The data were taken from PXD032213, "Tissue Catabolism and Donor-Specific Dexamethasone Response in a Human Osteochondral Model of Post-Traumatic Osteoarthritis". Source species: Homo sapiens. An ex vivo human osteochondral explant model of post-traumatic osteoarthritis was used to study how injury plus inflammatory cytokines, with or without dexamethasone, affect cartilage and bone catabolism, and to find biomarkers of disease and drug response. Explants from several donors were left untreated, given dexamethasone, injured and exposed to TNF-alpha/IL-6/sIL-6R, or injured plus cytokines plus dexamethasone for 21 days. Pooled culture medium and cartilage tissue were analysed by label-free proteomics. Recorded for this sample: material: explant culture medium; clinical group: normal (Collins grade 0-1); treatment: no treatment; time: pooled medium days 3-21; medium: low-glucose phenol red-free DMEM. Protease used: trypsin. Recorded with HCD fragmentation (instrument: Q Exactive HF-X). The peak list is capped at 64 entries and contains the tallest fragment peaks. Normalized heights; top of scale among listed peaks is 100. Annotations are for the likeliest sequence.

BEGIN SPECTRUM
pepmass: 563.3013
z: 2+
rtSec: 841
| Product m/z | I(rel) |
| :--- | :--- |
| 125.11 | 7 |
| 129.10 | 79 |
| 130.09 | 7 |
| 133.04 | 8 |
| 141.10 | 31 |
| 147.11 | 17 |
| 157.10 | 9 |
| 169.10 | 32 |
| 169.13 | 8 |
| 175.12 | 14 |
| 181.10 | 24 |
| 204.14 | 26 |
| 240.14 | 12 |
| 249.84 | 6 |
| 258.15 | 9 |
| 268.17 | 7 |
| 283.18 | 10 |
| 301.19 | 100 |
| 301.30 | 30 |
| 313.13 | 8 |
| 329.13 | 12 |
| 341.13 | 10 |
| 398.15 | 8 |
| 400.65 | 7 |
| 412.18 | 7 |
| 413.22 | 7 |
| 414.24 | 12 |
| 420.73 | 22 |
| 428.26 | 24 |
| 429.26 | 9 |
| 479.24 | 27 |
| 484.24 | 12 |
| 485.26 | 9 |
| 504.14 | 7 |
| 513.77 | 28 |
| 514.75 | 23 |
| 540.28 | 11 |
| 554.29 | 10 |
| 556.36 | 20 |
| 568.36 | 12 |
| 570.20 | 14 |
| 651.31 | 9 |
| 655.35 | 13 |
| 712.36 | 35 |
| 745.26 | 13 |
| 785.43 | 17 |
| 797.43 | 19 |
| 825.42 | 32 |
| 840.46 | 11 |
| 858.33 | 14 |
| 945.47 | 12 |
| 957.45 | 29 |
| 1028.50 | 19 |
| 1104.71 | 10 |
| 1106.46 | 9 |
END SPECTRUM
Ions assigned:
  129.10 a2
  130.09 y1-NH3
  141.10 int AP-CO
  147.11 y1
  157.10 b2
  169.10 int AP
  204.14 y2
  258.15 a3
  283.18 y3-H2O
  301.19 y3
  414.24 b4
  420.73 y9²⁺
  485.26 y10²⁺
  513.77 y11²⁺
  540.28 y6-H2O
  655.35 y7
  712.36 y8
  797.43 a9
  825.42 b9
  840.46 y9
Peptide call: VGEKGPEGAPGK (99%)
Modifications: none
Formula: C48H80N14O17
Calculated monoisotopic mass: 1124.5826 Da
Mass error: +4.8 ppm
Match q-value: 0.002
From protein: Collagen alpha-1(II) chain (COL2A1, P02458)
Protein positions: 770-781
Taxon: Homo sapiens
Peptide ends: one end was not made by the enzyme
Residues whose order the peaks leave open: P6-A9